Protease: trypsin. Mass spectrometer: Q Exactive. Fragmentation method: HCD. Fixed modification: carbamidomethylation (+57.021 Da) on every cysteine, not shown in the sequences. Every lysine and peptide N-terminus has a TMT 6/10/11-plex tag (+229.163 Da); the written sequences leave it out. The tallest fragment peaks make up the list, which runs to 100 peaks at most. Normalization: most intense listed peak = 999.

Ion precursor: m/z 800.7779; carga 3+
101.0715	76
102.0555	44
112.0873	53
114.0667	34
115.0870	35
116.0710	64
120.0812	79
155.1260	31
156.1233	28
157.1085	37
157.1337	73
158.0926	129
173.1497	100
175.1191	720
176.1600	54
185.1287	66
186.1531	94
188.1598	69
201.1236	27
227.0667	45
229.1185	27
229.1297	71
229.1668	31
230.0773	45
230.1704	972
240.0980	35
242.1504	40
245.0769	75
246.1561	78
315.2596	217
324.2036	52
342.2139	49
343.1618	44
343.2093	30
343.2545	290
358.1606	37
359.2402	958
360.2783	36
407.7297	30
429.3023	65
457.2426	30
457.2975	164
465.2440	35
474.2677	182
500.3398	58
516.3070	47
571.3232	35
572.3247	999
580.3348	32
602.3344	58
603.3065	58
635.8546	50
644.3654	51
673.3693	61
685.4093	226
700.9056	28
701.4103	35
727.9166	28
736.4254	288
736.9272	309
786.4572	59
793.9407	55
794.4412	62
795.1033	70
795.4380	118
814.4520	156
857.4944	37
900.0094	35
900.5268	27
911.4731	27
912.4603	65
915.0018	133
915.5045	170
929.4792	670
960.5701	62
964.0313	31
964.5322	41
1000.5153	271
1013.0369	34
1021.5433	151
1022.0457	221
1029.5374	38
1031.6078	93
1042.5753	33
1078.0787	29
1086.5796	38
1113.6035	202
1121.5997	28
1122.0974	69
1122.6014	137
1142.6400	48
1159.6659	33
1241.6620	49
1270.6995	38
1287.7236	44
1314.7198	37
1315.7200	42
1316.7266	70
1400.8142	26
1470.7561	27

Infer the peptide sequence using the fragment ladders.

The precursor at m/z 800.7779, charge 3+, has a neutral mass of 2399.312 Da.

The y series is read from the C-terminus and starts from water plus a proton (19.018):
y1 175.1191: +156.1013 = R
y2 246.1561: +71.0370 = A
y3 359.2402: +113.0841 = L/I
y4 474.2677: +115.0275 = D
y5 603.3065: +129.0388 = E
y6 960.5701: +357.2636 = K(+229.16)
y7 1031.6078: +71.0377 = A
y8 1159.6659: +128.0581 = Q
y9 1287.7236: +128.0577 = Q
y10 1400.8142: +113.0906 = L/I
Last y -> MH+ (whole peptide): 999.50 = residues not identified by this step

Series: b; read from: N-terminus; start: a proton (1.007):
b1 343.2545: +342.2472 = L/I with the terminal +229.16
b2 457.2975: +114.0430 = N
b3 572.3247: +115.0272 = D
b4 685.4093: +113.0846 = L/I
b5 814.4520: +129.0427 = E
b6 929.4792: +115.0272 = D
b7 1000.5153: +71.0361 = A
b8 1113.6035: +113.0882 = L/I
b9 1241.6620: +128.0585 = Q

The spectrum is assigned to LNDLEDALQQAKEDLAR, calculated mass 2399.306 Da. These steps cannot tell L from I.

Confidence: 0.99
Ion assignments:
- 101.0715: immonium Q
- 102.0555: immonium E
- 112.0873: immonium R-NH3
- 157.1085: y1-H2O
- 157.1337: internal-AL-CO
- 158.0926: y1-NH3
- 175.1191: y1
- 185.1287: internal-AL
- 201.1236: internal-DL-CO
- 227.0667: internal-ED-H2O
- 229.1185: internal-DL
- 229.1297: y2-NH3
- 230.0773: internal-ND
- 230.1704: intact tag
- 242.1504: internal-LQ
- 245.0769: internal-ED
- 246.1561: y2
- 315.2596: a1
- 342.2139: y3-NH3
- 343.1618: internal-NDL
- 343.2545: b1
- 358.1606: internal-DLE
- 359.2402: y3
- 429.3023: a2
- 457.2426: y4-NH3
- 457.2975: b2
- 474.2677: y4
- 516.3070: y7++
- 572.3247: b3
- 580.3348: y8++
- 602.3344: internal-KED
- 603.3065: y5
- 635.8546: y9-NH3++
- 644.3654: y9++
- 673.3693: internal-AKED
- 685.4093: b4
- 700.9056: y10++
- 701.4103: y10++ isotope
- 727.9166: y11-NH3++
- 736.4254: y11++
- 736.9272: y11++ isotope
- 786.4572: a5
- 793.9407: y12++
- 794.4412: y12++ isotope
- 795.1033: prec-NH3+++
- 795.4380: prec-NH3+++ isotope
- 814.4520: b5
- 911.4731: b6-H2O
- 912.4603: b6-NH3
- 915.0018: y14++
- 915.5045: y14++ isotope
- 929.4792: b6
- 960.5701: y6
- 964.0313: b13++
- 964.5322: b13++ isotope
- 1000.5153: b7
- 1013.0369: b14-NH3++
- 1021.5433: b14++
- 1022.0457: b14++ isotope
- 1029.5374: y16++
- 1031.6078: y7
- 1078.0787: b15++
- 1113.6035: b8
- 1142.6400: y8-NH3
- 1159.6659: y8
- 1241.6620: b9
- 1270.6995: y9-NH3
- 1287.7236: y9
- 1400.8142: y10